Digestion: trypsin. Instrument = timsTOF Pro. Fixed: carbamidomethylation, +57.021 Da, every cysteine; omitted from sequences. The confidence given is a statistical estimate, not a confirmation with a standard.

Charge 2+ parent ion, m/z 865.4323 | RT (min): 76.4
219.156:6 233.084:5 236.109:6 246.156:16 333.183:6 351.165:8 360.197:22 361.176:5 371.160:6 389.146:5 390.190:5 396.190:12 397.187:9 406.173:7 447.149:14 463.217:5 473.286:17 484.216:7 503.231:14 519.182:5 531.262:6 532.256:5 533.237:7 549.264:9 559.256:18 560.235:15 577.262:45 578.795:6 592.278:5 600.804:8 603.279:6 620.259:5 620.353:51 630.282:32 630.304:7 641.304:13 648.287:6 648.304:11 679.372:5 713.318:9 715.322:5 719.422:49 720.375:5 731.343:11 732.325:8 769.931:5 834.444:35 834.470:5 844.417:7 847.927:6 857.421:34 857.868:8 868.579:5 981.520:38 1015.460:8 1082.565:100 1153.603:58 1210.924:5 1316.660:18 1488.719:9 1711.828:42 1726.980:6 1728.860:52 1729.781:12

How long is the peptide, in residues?
15 amino acid residues.

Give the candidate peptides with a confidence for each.
* EIGNYATFDVFINAR (confident)

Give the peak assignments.
y2 +AR: 246.156
y3 +N: 360.197
y4 +I: 473.286
y5 +F: 620.353
y6 +V: 719.422
y7 +D: 834.444
y8 +F: 981.520
y9 +T: 1082.565
y10 +A: 1153.603
y11 +Y: 1316.660
b5: 577.262
b6 +A: 648.304
b4-H2O: 396.190
b5-H2O: 559.256
b5-NH3: 560.235
b6-H2O: 630.282
b7-H2O: 731.343
b7-NH3: 732.325
a5: 549.264
internal-GNYA: 406.173
internal-TFDV: 463.217

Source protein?
Porin (BKM63_10750, A0A1J7CKJ1), residues 598 to 612 (other genes whose proteins hold it: 1).

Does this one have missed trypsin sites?
The peptide contains none.

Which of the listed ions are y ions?
y2, y3, y4, y5, y6, y7, y8, y9, y10 and y11.

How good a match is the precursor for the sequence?
The m/z calculates to 865.4308, so the error is +1.7 ppm.